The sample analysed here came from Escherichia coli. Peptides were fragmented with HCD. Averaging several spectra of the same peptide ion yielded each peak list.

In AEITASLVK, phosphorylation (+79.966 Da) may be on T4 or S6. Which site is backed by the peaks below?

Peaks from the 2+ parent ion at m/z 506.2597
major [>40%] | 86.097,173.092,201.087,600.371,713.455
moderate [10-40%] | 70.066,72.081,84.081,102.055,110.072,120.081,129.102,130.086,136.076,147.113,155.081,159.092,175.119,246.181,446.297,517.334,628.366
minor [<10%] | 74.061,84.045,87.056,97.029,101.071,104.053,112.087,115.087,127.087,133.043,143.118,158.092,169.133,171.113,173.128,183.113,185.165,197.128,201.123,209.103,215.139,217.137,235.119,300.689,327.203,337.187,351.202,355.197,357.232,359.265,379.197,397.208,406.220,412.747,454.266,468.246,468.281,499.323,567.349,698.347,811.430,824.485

Modification at T4 explains y4 at 446.297 and y5 at 517.334; modification at S6 does not. The site of modification is T4; the peptide is AEIT(+79.97)ASLVK.

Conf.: 0.99
Assignments:
y1 +K: 147.11
y2 +V: 246.18
y3 +L: 359.27
y4 +S: 446.30
y5 +A: 517.33
y6 +T(+79.97): 698.35
y7 +I: 811.43
y7^2: 406.22
b2 +AE: 201.09
y1-H2O: 129.10
y1-NH3: 130.09
y4-NH3^2: 215.14
y5-H2O: 499.32
y6-H3PO4: 600.37
y6-H3PO4^2: 300.69
y7-H3PO4: 713.46
y7-H3PO4^2: 357.23
b4-H3PO4: 397.21
b5-H3PO4: 468.25
a2: 173.09
int SL-CO: 173.13
int SL-H2O: 183.11
int SL: 201.12
Imm-V: 72.08
Imm-E-H2O: 84.05
Imm-K-NH3: 84.08
Imm-L/I: 86.10
Imm-E: 102.06